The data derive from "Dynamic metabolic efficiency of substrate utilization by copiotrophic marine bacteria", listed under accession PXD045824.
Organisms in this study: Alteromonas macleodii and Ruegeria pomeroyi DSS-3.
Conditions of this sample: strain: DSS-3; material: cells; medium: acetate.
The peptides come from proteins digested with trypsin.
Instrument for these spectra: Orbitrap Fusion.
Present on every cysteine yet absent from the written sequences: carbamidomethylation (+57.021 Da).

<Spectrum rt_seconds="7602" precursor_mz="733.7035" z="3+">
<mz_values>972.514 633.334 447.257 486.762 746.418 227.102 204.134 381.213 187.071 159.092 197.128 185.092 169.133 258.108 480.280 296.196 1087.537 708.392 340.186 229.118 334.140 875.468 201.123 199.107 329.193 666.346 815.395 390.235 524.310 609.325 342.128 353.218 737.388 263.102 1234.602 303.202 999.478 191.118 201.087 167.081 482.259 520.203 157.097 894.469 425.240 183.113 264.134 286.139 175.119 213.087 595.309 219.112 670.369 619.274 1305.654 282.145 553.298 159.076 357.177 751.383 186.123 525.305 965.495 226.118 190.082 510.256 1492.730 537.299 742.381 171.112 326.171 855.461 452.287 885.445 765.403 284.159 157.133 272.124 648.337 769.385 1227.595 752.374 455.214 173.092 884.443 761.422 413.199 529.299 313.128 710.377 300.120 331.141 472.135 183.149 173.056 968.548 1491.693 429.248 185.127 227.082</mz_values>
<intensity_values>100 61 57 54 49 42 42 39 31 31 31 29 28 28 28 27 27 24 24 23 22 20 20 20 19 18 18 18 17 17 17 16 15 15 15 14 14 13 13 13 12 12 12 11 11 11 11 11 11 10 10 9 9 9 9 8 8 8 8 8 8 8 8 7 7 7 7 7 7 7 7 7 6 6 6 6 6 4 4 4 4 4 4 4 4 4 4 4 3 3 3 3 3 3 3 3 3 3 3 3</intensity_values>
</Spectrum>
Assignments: 204.134 (y2 +GK), 303.202 (y3 +V), 390.235 (y4 +S), 447.257 (y5 +G), 633.334 (y6 +W), 746.418 (y7 +L), 875.468 (y8 +E), 972.514 (y9 +P), 486.762 (y9(2+)), 1087.537 (y10 +D), 1234.602 (y11 +F), 1305.654 (y12 +A), 229.118 (b2 +LD), 326.171 (b3 +P), 413.199 (b4 +S), 510.256 (b5 +P), 609.325 (b6 +V), 708.392 (b7 +V), 965.495 (b10 +GEA), 1227.595 (b12 +FD), 186.123 (y2-H2O), 429.248 (y5-H2O), 885.445 (y17-NH3(2+)), 201.123 (a2), 482.259 (a5), 157.097 (internal VG), 159.076 (internal GE-CO), 167.081 (internal PS-H2O), 169.133 (internal PV-CO), 173.092 (internal EA-CO), 185.092 (internal PS), 187.071 (internal GE), 191.118 (internal AF-CO), 197.128 (internal PV), 199.107 (internal PE-CO), 201.087 (internal EA), 213.087 (internal DP), 219.112 (internal AF), 227.102 (internal PE), 258.108 (internal GEA), 263.102 (internal FD), 264.134 (internal PSP-H2O), 282.145 (internal PSP), 284.159 (internal SPV), 286.139 (internal VGE), 296.196 (internal PVV), 300.120 (internal DPS), 313.128 (internal WGS-H2O), 331.141 (internal WGS), 334.140 (internal AFD), 340.186 (internal PEL), 342.128 (internal DPE), 353.218 (internal PVVG), 357.177 (internal VGEA), 381.213 (internal PSPV), 455.214 (internal DPEL), 480.280 (internal PSPVV), 537.299 (internal PSPVVG), 553.298 (internal PVVGEA), 159.092 (Imm-W)
Possible sequences: {"LDPSPVVGEAFDPELWGSVGK": "almost certain, 99%"}
Chemical formula: C101H151N23O32; Error: -0.4 ppm; Intensity explained: 79%; Bonds covered: 17 of 20; Taxon: Ruegeria pomeroyi